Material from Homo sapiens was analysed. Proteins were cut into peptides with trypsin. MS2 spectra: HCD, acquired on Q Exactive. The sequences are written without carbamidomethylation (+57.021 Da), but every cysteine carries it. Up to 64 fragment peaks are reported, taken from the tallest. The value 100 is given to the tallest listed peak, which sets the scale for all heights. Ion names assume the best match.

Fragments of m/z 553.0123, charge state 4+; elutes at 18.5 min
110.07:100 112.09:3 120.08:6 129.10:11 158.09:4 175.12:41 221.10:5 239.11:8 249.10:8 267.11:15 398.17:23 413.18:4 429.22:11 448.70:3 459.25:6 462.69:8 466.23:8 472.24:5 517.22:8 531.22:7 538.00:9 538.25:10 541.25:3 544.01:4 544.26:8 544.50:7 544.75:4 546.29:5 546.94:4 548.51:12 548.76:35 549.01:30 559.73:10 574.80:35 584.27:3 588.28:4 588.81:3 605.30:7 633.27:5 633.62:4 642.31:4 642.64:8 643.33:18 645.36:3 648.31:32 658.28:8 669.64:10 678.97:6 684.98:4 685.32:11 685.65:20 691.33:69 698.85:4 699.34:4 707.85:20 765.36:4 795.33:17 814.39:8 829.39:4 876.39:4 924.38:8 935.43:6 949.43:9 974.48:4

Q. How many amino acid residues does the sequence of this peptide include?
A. Residues: 17.

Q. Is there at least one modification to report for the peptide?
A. Nope.

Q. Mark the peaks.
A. 175.12: y1 +R, 459.25: y3 +FH, 546.29: y8 2+, 574.80: y9 2+ +G, 643.33: y10 2+ +H, 429.22: y10 3+, 707.85: y11 2+ +E, 472.24: y11 3+, 765.36: y12 2+ +D, 829.39: y13 2+ +Q, 605.30: y14 3+ +R, 648.31: y15 3+ +E, 691.33: y16 3+ +E, 267.11: b2 +HE, 795.33: b6, 398.17: b6 2+, 924.38: b7 +E, 462.69: b7 2+, 531.22: b8 2+ +H, 559.73: b9 2+ +G, 541.25: b13 3+, 584.27: b14 3+ +E, 949.43: b15 2+ +F, 678.97: b16 3+ +H, 158.09: y1-NH3, 814.39: y6-NH3, 698.85: y11-H2O 2+, 699.34: y11-NH3 2+, 249.10: b2-H2O, 239.11: a2, 548.51: precursor-H2O 4+, 548.76: precursor-NH3 4+, 110.07: H immonium, 112.09: R-NH3 immonium, 120.08: F immonium, 549.01: precursor-NH3 4+ 13C

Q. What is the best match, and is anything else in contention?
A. {"HEERQDEHGFISREFHR": "very high"}

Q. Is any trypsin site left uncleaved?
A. 2, after R4 and R13.

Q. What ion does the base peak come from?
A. The ion H immonium accounts for m/z 110.07: the immonium ion of histidine.

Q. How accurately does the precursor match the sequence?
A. The theoretical value, m/z 553.0125, yields a relative error of -0.4 ppm.

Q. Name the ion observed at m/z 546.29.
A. m/z 546.29 is due to y8 2+, that is, the last 8 residues (FISREFHR), charge 2+.